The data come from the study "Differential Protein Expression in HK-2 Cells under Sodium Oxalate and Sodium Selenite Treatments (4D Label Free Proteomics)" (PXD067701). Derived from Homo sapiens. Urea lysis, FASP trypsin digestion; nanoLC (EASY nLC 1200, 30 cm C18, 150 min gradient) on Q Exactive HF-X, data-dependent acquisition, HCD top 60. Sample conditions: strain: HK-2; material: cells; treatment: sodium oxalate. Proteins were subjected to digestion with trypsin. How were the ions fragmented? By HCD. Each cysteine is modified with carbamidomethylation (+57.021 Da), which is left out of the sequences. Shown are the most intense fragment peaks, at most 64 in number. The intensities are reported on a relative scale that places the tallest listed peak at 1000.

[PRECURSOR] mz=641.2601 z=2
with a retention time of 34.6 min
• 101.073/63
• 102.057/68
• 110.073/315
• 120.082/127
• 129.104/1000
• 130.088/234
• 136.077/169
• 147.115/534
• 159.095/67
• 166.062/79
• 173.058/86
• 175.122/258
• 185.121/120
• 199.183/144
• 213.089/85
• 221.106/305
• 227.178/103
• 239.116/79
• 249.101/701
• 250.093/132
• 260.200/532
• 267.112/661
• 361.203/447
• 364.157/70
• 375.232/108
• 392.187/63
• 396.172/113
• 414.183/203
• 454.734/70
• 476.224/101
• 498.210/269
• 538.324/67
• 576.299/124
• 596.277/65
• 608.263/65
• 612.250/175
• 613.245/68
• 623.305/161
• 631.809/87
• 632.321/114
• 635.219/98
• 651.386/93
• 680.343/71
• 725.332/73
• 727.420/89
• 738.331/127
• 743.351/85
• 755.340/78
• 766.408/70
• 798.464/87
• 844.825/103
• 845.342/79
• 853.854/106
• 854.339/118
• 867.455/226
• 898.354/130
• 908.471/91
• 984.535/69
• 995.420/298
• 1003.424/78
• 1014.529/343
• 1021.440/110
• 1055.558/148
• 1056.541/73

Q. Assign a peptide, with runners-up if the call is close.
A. DGNPCDFDWR
Chance of being right: 99%

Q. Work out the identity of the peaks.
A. 361.203 [y2], 995.420 [y7], 498.210 [y7^2+], 175.122 [y1], 623.305 [y4], 120.082 [F immonium], 738.331 [y5], 173.058 [b2], 159.095 [W immonium]

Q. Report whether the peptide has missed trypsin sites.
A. No missed sites.